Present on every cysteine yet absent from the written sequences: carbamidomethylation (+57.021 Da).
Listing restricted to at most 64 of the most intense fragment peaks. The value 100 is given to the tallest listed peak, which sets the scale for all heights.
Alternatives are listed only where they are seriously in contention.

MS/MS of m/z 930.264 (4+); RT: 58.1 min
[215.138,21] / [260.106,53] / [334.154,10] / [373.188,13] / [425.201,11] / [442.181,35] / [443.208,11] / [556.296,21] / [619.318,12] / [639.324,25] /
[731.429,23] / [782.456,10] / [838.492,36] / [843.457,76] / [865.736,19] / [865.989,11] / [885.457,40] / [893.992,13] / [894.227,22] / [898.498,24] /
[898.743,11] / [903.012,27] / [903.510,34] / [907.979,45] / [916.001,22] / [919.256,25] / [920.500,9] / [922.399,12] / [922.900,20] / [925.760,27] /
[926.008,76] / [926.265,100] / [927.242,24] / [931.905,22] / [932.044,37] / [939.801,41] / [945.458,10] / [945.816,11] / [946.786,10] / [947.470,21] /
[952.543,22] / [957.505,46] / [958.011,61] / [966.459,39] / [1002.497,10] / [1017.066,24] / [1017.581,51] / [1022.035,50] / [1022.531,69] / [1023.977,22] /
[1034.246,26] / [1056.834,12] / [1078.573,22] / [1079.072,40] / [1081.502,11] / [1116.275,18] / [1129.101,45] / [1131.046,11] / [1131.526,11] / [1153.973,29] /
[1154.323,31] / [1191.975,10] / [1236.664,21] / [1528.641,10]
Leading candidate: MQIFVKTLTGKTITLEVEPSDTIENVKAKIQDK
Confidence: very likely
Modifications: none; Explained intensity: 51%
Peaks accounted for: 260.106 is b2, 373.188 is b3, 619.318 is b5, 731.429 is b13^2, 838.492 is b15^2, 843.457 is y15^2, 903.012 is b16^2, 903.510 is b16^2 13C, 907.979 is y16^2, 925.760 is parent-18^4, 926.008 is parent-17^4, 926.265 is parent-17^4 13C, 952.543 is b17^2, 957.505 is y17^2, 958.011 is y17^2 13C, 1017.066 is b18^2, 1022.035 is y18^2, 1022.531 is y18^2 13C, 1078.573 is y19^2, 1079.072 is y19^2 13C, 1129.101 is y20^2

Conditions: Species sampled: Homo sapiens. Protein cleavage by trypsin. Precursor fragmentation: HCD.